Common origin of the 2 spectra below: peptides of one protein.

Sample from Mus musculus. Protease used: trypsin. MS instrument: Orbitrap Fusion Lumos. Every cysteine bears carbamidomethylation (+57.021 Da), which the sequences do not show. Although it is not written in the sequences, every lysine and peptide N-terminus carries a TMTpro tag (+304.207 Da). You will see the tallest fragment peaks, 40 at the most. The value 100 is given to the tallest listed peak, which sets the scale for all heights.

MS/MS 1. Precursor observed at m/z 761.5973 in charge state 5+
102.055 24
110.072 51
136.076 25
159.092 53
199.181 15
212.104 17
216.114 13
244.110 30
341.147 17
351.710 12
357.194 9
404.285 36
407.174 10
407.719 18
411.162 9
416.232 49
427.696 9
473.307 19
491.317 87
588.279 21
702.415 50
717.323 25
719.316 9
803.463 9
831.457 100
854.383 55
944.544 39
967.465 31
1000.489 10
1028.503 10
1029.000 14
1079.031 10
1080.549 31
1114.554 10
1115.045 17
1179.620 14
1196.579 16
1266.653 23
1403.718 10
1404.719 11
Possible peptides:
1) VSPNELILGWYATGHDITEHSVLIHEYYSR: near certain
Matched peaks: 102.055 (immonium E), 110.072 (immonium H), 136.076 (immonium Y), 159.092 (immonium W), 212.104 (int PN), 216.114 (int GW-28), 244.110 (int GW), 341.147 (int PNE), 357.194 (int LGW), 404.285 (b(1)), 407.174 (int GWY), 411.162 (int TGHD), 427.696 (y(6)^2+), 473.307 (b(2)-18), 491.317 (b(2)), 588.279 (y(4)), 702.415 (b(4)), 717.323 (y(5)), 803.463 (a(5)), 831.457 (b(5)), 854.383 (y(6)), 944.544 (b(6)), 967.465 (y(7)), 1028.503 (y(17)^2+), 1029.000 (y(17)^2+ isotope), 1079.031 (y(18)^2+), 1080.549 (y(8)), 1114.554 (y(19)^2+), 1179.620 (y(9)), 1266.653 (y(10)), 1403.718 (y(11)), 1404.719 (y(11) isotope)

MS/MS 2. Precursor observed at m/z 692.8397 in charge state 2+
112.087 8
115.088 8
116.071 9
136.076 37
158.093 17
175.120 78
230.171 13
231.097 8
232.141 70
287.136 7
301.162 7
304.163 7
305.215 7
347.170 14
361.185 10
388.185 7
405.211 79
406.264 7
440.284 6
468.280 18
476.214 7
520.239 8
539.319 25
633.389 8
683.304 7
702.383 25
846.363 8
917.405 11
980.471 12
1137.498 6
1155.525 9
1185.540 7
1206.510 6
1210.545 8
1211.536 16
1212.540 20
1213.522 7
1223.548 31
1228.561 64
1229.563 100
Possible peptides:
1) YAYYDTER: near certain
Matched peaks: 112.087 (immonium R-17), 136.076 (immonium Y), 158.093 (y(1)-17), 175.120 (y(1)), 231.097 (int TE), 287.136 (y(2)-17), 304.163 (y(2)), 305.215 (whole tag), 388.185 (y(3)-17), 405.211 (y(3)), 440.284 (a(1)), 468.280 (b(1)), 520.239 (y(4)), 539.319 (b(2)), 683.304 (y(5)), 702.383 (b(3)), 846.363 (y(6)), 917.405 (y(7)), 980.471 (b(5))

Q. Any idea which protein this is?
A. Eukaryotic translation initiation factor 3 subunit F (Eif3f, Q9DCH4).

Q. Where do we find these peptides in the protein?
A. VSPNELILGWYATGHDITEHSVLIHEYYSR (167-196), YAYYDTER (243-250).

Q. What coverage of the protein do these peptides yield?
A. The covered part amounts to 38 of 361 residues (11%).